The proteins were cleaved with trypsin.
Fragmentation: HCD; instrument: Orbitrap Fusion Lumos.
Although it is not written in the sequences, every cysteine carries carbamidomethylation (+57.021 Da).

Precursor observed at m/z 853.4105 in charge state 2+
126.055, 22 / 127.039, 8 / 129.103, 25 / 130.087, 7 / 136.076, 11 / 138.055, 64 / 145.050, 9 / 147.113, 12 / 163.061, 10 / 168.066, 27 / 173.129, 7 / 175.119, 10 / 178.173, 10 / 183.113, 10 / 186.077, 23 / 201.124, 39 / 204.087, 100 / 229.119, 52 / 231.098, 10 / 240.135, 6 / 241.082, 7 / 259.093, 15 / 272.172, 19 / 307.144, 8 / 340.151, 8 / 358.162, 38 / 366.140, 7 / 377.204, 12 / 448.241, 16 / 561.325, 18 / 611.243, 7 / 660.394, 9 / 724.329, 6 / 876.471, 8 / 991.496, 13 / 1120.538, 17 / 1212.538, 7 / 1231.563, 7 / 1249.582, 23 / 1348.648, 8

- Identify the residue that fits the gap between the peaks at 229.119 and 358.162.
  Difference 129.043, in line with glutamate (E) (residue mass 129.043).

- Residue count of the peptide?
  The peptide is 15 residues long.

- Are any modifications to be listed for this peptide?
  No modifications to list.

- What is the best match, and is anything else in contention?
  VEEVEEDSEVLATEK
Reliability: confident, 99%

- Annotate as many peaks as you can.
  129.103 is y1-H2O | 130.087 is y1-NH3 | 147.113 is y1 | 201.124 is a2 | 229.119 is b2 | 231.098 is int(TE) | 241.082 is int(EE-H2O) | 259.093 is int(EE) | 340.151 is b3-H2O | 358.162 is b3 | 377.204 is y3 | 448.241 is y4 | 561.325 is y5 | 660.394 is y6 | 876.471 is y8 | 991.496 is y9 | 1120.538 is y10 | 1231.563 is y11-H2O | 1249.582 is y11 | 1348.648 is y12

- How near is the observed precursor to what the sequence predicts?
  Compared with the calculated m/z (853.4044), the error amounts to +7.2 ppm.

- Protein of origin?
  A-kinase anchor protein 12 (Akap12, Q9WTQ5, Mus musculus), residues 1052 to 1066.

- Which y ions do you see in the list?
  y1, y3, y4, y5, y6, y8, y9, y10, y11 and y12.

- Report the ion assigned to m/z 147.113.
  The signal at m/z 147.113 corresponds to y1, namely the last residue (K), charge 1+.